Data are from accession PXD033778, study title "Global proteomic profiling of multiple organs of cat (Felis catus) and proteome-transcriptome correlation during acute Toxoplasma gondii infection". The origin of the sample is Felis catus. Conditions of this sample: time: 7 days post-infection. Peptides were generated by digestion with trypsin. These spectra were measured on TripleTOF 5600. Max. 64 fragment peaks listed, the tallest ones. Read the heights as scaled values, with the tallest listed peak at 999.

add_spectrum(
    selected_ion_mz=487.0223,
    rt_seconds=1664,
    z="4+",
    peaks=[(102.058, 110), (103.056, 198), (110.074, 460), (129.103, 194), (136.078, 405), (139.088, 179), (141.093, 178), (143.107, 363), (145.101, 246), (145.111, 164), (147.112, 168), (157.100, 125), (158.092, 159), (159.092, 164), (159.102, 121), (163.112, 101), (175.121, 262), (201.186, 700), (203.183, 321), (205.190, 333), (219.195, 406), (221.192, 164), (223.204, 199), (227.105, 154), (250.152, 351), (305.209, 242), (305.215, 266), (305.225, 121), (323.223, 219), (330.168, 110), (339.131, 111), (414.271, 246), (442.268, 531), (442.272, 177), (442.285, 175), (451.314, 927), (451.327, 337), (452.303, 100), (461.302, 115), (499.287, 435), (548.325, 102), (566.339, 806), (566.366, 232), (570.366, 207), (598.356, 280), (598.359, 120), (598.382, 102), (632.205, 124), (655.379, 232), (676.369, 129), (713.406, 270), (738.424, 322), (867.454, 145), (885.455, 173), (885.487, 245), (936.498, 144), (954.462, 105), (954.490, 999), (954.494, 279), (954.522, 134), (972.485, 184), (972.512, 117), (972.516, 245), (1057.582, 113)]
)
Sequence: (+304.21)-HGVGTESLFFDK(+304.21) (high)
Modified residues: an iTRAQ 8-plex tag on the N-terminus and an iTRAQ 8-plex tag on K12
Chemical formula: C75[13C]14H137N21[15N]2O25
Calculated mass: 1944.0566 Da
Error: +1.8 ppm
Matched intensity: 35%
Bond coverage: 9 of 11
Protein: Histone deacetylase interacting domain-containing protein (SIN3A, A0ABI7ZWE2)
Organism: Felis catus
Neutral mass: 1944.060 Da
Interpreted peaks: 110.074 immonium H, 250.152 b2^2, 305.209 whole tag, 414.271 a1, 442.272 b1, 451.314 y1, 499.287 b2, 548.325 y2-18, 566.339 y2, 570.366 a3, 598.359 b3, 655.379 b4, 713.406 y3, 738.424 b5-18, 867.454 b6-18, 885.487 b6, 954.494 b7-18, 972.512 b7